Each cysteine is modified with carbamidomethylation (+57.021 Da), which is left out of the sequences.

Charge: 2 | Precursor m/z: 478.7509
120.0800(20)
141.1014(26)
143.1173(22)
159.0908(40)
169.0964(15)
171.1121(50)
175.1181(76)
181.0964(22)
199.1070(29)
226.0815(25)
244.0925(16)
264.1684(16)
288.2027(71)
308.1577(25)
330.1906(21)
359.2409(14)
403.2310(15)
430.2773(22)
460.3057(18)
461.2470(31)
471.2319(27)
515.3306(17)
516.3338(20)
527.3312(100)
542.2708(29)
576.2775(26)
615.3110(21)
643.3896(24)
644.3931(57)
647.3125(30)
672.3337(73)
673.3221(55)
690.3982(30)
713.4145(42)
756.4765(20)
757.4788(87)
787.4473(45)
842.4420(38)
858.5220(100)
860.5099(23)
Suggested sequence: QDWPAALR
Estimated confidence: 99%
Modifications: none | Monoisotopic mass: 955.4876 Da | Bond coverage: 6 of 7 | Precursor neutral mass: 955.487 Da | Order not shown by the fragments: Q1-D2
Peak annotations: 159.0908 immonium W, 175.1181 y1, 226.0815 b2-H2O, 244.0925 b2, 264.1684 y5(2+), 288.2027 y2, 359.2409 y3, 430.2773 y4, 527.3312 y5, 713.4145 y6
Further peaks fit a co-eluting peptide: QRADAMLADAQSR/3 at m/z 478.24, with 461.2470 y4, 471.2319 b4, 542.2708 b5, 576.2775 y5, 647.3125 y6

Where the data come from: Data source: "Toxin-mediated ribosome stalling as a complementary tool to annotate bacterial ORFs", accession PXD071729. Organism of origin: Mycobacterium tuberculosis H37Rv. Protease used: trypsin. Instrument of acquisition: Orbitrap Eclipse.